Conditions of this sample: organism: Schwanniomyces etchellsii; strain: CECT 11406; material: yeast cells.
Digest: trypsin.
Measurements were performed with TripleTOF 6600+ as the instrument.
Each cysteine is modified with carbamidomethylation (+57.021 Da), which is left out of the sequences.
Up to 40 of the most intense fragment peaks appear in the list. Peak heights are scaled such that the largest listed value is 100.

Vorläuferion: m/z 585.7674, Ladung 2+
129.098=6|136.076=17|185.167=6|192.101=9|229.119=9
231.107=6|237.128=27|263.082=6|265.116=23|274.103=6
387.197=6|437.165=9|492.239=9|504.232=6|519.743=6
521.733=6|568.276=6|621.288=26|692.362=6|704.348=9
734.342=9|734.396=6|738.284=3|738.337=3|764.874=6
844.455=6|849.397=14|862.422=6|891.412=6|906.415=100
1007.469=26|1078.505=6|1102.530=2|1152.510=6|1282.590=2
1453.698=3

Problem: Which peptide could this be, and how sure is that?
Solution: YTGDLEESTR (99%)

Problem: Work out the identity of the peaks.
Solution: imm(Y) at 136.076; int(DL) at 229.119; a2 at 237.128; b2 at 265.116; int(TGD) at 274.103; b4 at 437.165; y4 at 492.239; y9^2+ at 504.232; y5 at 621.288; y7 at 849.397; y8 at 906.415; y9 at 1007.469